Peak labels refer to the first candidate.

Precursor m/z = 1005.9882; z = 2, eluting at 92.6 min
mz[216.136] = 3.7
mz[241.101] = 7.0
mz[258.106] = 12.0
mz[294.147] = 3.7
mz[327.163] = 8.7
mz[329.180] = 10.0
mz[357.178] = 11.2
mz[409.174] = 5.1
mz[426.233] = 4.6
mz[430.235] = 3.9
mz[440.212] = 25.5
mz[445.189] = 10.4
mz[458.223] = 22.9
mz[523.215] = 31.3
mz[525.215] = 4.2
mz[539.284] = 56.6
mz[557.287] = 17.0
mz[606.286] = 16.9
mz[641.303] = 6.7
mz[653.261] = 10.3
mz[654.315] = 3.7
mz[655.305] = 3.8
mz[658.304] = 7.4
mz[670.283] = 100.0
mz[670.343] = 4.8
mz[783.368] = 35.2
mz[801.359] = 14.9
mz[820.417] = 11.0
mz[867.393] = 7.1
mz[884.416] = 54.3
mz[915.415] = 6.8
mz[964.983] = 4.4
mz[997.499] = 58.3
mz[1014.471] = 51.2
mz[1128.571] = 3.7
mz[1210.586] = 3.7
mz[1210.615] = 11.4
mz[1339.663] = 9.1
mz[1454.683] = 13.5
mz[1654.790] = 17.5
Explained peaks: [(294.147, "y2"), (409.174, "y3"), (523.215, "y4"), (670.283, "y5"), (783.368, "y6"), (884.416, "y7"), (997.499, "y8"), (1210.615, "y10"), (1339.663, "y11"), (1454.683, "y12"), (1654.790, "y14"), (258.106, "b3"), (357.178, "b4"), (458.223, "b5"), (557.287, "b6"), (801.359, "b8"), (1014.471, "b10"), (606.286, "y5-CH4SO"), (653.261, "y5-NH3"), (820.417, "y7-CH4SO"), (867.393, "y7-NH3"), (440.212, "b5-H2O"), (539.284, "b6-H2O"), (654.315, "b7-H2O"), (1210.586, "b12-H2O"), (329.180, "a4"), (445.189, "int TVDE")]
Best hit: (ac)-ASGVTVDENVLTIFNDM(ox)K [confident, 99%]
PTMs: acetylation on the N-terminus and oxidation on M17
Intensity explained: 90%
Precursor neutral mass: 2009.962 Da

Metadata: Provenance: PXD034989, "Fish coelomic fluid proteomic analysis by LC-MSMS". The proteins had been digested by trypsin. Spectrometer: timsTOF Pro.